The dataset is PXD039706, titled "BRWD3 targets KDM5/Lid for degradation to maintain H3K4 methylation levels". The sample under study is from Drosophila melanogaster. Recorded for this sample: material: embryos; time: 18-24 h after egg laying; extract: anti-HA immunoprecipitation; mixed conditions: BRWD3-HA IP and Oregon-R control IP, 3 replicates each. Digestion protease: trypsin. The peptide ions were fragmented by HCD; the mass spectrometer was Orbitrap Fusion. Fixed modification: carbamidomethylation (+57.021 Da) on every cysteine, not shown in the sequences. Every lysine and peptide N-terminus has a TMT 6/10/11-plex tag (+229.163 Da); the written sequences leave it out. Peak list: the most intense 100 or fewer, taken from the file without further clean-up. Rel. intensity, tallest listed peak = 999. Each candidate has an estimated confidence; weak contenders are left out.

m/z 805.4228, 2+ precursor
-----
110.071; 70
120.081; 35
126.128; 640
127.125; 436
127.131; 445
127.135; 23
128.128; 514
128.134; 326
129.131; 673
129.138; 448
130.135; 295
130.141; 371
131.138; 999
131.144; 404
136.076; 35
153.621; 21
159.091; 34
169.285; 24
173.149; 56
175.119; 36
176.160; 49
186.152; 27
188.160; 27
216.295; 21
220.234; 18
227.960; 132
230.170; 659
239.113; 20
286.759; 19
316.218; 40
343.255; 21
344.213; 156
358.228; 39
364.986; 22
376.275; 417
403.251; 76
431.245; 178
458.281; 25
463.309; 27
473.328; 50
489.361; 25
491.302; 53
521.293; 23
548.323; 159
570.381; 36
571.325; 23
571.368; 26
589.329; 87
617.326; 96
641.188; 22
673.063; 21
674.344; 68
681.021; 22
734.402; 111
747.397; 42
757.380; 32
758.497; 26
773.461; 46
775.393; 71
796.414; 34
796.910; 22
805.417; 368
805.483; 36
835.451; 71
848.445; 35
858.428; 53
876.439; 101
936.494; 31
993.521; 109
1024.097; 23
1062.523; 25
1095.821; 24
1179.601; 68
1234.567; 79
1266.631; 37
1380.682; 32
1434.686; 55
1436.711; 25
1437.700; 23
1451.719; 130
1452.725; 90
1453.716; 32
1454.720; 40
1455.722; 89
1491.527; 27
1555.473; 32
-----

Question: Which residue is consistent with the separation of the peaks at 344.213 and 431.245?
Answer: That is a gap of 87.032, so it matches serine (S) (residue mass 87.032).

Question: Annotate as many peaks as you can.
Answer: y1 +K = 376.275; y2 +D = 491.302; y3 +G = 548.323; y4 +W = 734.402; y5 +T = 835.451; y6 +T = 936.494; y7 +G = 993.521; y8 +W = 1179.601; y9 +S = 1266.631; b1 +N = 344.213; b2 +S = 431.245; b3 +W = 617.326; b4 +G = 674.344; b5 +T = 775.393; b6 +T = 876.439; b7 +W = 1062.523; b9 +GD = 1234.567; b5-18 = 757.380; b6-18 = 858.428; a1 = 316.218; a2 = 403.251; a3 = 589.329; a5 = 747.397; a6 = 848.445; precursor-18(2+) = 796.414; precursor(2+) = 805.417; imm(W) = 159.091; cleaved tag = 230.170; reporter = 126.128; reporter = 127.125; reporter = 127.131; reporter = 127.135; reporter = 128.128; reporter = 128.134; reporter = 129.131; reporter = 129.138; reporter = 130.135; reporter = 130.141; reporter = 131.138; reporter = 131.144; precursor-18(2+) M+1 = 796.910

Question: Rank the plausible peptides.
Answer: NSWGTTWGDK
Chance of being right: 0.99